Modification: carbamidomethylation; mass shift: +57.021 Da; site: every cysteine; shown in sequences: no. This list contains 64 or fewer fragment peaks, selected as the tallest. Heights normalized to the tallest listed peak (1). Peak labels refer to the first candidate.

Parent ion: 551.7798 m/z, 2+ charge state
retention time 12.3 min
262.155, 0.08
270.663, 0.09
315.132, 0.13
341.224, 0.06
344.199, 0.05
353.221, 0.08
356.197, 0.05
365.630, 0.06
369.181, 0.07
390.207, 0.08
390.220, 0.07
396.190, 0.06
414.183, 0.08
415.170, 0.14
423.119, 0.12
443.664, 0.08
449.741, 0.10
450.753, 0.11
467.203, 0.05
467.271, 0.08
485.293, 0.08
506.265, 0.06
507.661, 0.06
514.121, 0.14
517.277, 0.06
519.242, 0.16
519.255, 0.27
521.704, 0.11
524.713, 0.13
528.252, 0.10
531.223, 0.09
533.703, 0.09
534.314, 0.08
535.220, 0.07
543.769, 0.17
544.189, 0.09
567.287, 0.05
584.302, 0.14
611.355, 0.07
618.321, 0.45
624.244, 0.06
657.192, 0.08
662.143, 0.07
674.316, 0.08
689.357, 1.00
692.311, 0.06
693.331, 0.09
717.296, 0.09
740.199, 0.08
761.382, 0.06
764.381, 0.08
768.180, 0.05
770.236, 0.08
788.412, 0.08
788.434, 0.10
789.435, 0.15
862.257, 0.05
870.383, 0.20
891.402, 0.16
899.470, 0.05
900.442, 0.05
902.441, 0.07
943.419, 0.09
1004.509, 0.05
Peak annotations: {"262.155": "y2+", "390.207": "y3+", "519.255": "y4+", "618.321": "y5+", "689.357": "y6+", "788.434": "y7+", "315.132": "b3+", "584.302": "b6+", "899.470": "y8-NH3+", "449.741": "y8-H2O++", "396.190": "b4-H2O+", "567.287": "b6-NH3+"}
Best match: N(+0.98)AQVAVEQSR
Probability correct: 80%
Lower-ranked matches: NAQ(+0.98)VAVEQSR (prob. 20%)
From protein: F-ATPase gamma subunit (CHLRE_15g635850v5, A0A2K3CWG2); Residues: 77-86; Organism: Chlamydomonas reinhardtii

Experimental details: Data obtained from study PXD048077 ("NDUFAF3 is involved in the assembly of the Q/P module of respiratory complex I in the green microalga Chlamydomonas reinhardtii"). Sample source (organism): Chlamydomonas reinhardtii. The study asks how mitochondrial complex I, including the ferredoxin bridge and carbonic anhydrase domain, is assembled in Chlamydomonas reinhardtii, focusing on the assembly factor NDUFAF3. Mitochondria from a strain with C-terminally 3xFLAG-tagged NDUFAF3 were used for anti-FLAG immunoprecipitations, compared with wild-type mitochondria. Protein G immunoprecipitations with or without TYKY antibodies were also run, and interacting proteins were identified by mass spectrometry. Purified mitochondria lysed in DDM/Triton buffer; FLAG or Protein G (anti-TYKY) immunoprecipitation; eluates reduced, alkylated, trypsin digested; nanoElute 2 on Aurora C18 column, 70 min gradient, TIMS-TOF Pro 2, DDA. Sample conditions: material: purified mitochondria; extract: immunoprecipitation eluate. The protease here was trypsin. Measured on Q Exactive.